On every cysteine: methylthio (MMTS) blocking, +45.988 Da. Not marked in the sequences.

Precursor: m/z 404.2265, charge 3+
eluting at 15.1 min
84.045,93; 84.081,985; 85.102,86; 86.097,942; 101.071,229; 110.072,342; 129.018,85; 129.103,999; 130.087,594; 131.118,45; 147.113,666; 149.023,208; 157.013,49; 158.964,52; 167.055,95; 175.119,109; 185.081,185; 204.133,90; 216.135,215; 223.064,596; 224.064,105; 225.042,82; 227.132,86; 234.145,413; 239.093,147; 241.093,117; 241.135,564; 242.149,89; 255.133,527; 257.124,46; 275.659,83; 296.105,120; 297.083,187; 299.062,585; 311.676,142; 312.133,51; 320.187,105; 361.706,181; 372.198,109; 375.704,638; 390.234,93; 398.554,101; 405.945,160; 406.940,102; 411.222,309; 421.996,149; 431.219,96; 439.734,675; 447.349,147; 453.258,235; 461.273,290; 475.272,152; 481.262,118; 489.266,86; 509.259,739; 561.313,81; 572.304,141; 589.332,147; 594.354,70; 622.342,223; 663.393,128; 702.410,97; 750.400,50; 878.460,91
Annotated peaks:
147.11 → y1
234.15 → y2
390.23 → y4
461.27 → y5
589.33 → y6
702.41 → y7
372.20 → b3
509.26 → b4
255.13 → b4^2
622.34 → b5
311.68 → b5^2
750.40 → b6
375.70 → b6^2
411.22 → b7^2
878.46 → b8
439.73 → b8^2
489.27 → b9^2
129.10 → y1-H2O
130.09 → y1-NH3
216.14 → y2-H2O
572.30 → y6-NH3
431.22 → b8-NH3^2
481.26 → a4
398.55 → precursor-NH3^3
242.15 → int. LQ
257.12 → int. QAG
84.05 → Imm-Q-NH3
84.08 → Imm-K-NH3
86.10 → Imm-L/I
101.07 → Imm-Q
110.07 → Imm-H
Shortlist:
1. RQSHLQAGVSK, probability 99%
Theoretical neutral mass: 1209.6578 Da
Mass error: -0.1 ppm
Share of listed intensity explained: 66%
Bond coverage: 8 of 10
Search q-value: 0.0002
Source protein: Cytoplasmic dynein 2 heavy chain 1 (DYNC2H1, Q8NCM8)
Location: 2893-2903
Taxon: Homo sapiens
Measured neutral mass: 1209.658 Da
Residues whose order the peaks leave open: R1-S3

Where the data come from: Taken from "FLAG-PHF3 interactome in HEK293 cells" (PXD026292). The sample derives from Homo sapiens. Sample details: strain: HEK293T; material: cells (anti-FLAG immunoprecipitate); treatment: empty vector control; time: 48 h after transfection; extract: glycine eluate, trypsin digest. Enzyme used for proteolysis: trypsin. Acquisition details: instrument Q Exactive, fragmentation HCD.